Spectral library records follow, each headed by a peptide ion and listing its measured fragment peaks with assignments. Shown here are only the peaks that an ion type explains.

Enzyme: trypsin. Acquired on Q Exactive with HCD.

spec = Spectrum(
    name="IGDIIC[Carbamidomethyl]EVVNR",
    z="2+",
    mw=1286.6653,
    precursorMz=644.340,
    mz=[143.12, 171.11, 175.12, 199.18, 201.12, 227.18, 229.12, 258.15, 286.14, 289.16, 371.23, 388.23, 399.22, 487.30, 616.34, 759.35, 776.37, 889.45, 1002.54, 1117.58, 1174.59],
    ab=[40, 92, 69, 67, 162, 63, 55, 57, 999, 72, 369, 101, 195, 149, 174, 48, 911, 682, 117, 118, 309],
    ann=["a2", "b2", "y1", "int(II-CO)", "int(DI-CO)", "int(II)", "int(DI)", "a3", "b3", "y2", "a4", "y3", "b4", "y4", "y5", "y6-NH3", "y6", "y7", "y8", "y9", "y10"]
)
Estimated probability: 99%

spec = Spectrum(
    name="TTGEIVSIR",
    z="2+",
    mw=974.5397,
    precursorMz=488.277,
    mz=[141.07, 159.08, 175.11, 185.09, 187.07, 203.10, 242.11, 271.18, 288.12, 288.20, 300.15, 358.21, 375.24, 389.17, 474.30, 587.39, 716.43, 755.44, 773.45, 874.50],
    ab=[26, 105, 359, 84, 43, 206, 69, 35, 54, 71, 53, 33, 155, 35, 334, 308, 120, 35, 999, 69],
    ann=["int(TG-H2O)", "int(TG)", "a2", "b2-H2O", "int(GE)", "b2", "b3-H2O", "y2-NH3", "int(TGE)", "y2", "int(GEI)", "y3-NH3", "y3", "b4", "y4", "y5", "y6", "y7-H2O", "y7", "y8"]
)
Estimated probability: 99%

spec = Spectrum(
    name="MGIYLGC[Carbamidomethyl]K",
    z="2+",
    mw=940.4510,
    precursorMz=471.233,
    mz=[104.05, 129.10, 130.09, 133.04, 136.08, 147.11, 161.07, 189.07, 249.16, 274.16, 277.15, 302.15, 307.14, 334.18, 364.16, 477.25, 640.31, 753.39, 810.42],
    ab=[999, 307, 126, 113, 384, 319, 107, 476, 247, 81, 158, 194, 373, 223, 865, 617, 986, 165, 886],
    ann=["imm M", "y1-H2O", "y1-NH3", "imm C(cam)", "imm Y", "y1", "a2", "b2", "int(IY-CO)", "a3", "int(IY)", "b3", "y2", "int(GIY)", "y3", "y4", "y5", "y6", "y7"]
)
Estimated probability: 99%